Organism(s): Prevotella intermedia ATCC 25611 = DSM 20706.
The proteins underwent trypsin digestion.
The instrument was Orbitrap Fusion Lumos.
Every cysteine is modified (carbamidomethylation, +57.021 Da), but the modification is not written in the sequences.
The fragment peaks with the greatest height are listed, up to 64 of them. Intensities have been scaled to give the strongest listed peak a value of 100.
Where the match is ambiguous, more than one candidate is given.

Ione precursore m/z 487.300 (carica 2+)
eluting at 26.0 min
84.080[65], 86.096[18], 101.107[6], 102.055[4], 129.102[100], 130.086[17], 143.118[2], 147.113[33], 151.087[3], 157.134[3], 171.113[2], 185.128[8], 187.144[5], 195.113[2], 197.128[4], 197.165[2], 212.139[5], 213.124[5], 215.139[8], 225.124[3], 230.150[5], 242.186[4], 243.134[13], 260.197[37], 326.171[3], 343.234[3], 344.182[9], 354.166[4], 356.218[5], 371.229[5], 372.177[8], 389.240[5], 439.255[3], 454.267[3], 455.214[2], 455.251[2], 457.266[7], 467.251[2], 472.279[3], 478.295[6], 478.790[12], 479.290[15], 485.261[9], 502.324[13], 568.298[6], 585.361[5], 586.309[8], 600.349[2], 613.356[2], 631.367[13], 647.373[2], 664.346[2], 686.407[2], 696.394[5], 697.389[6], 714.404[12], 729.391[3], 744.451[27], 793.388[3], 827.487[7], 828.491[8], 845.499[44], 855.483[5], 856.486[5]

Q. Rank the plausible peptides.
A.
- KTIELEIK 99%

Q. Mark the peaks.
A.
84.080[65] imm. K-NH3, 86.096[18] imm. L/I, 101.107[6] a_1, 102.055[4] imm. E, 129.102[100] y_1-H2O, 130.086[17] y_1-NH3, 143.118[2] ?, 147.113[33] y_1, 151.087[3] ?, 157.134[3] ?, 171.113[2] ?, 185.128[8] ?, 187.144[5] internal TI-CO, 195.113[2] ?, 197.128[4] internal TI-H2O, 197.165[2] ?, 212.139[5] b_2-H2O, 213.124[5] b_2-NH3, 215.139[8] internal TI, 225.124[3] internal IE-H2O, 230.150[5] b_2, 242.186[4] y_2-H2O, 243.134[13] internal IE, 260.197[37] y_2, 326.171[3] internal TIE-H2O, 343.234[3] b_3, 344.182[9] internal TIE, 354.166[4] internal ELE-H2O, 356.218[5] internal IEL, 371.229[5] y_3-H2O, 372.177[8] internal ELE, 389.240[5] y_3, 439.255[3] ?, 454.267[3] b_4-H2O, 455.214[2] ?, 455.251[2] b_4-NH3, 457.266[7] internal TIEL, 467.251[2] ?, 472.279[3] b_4, 478.295[6] precursor-H2O++, 478.790[12] precursor-NH3++, 479.290[15] ?, 485.261[9] internal IELE, 502.324[13] y_4, 568.298[6] ?, 585.361[5] b_5, 586.309[8] ?, 600.349[2] ?, 613.356[2] y_5-H2O, 631.367[13] y_5, 647.373[2] ?, 664.346[2] ?, 686.407[2] a_6, 696.394[5] b_6-H2O, 697.389[6] ?, 714.404[12] b_6, 729.391[3] ?, 744.451[27] y_6, 793.388[3] ?, 827.487[7] b_7, 828.491[8] b_7 isotope, 845.499[44] y_7, 855.483[5] ?, 856.486[5] ?

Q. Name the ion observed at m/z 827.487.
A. m/z: 827.487 | Ion: b_7 | Description: the first 7 residues (KTIELEI), charge 1+

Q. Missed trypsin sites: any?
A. The missed-cleavage count is 1, with no cut after K1.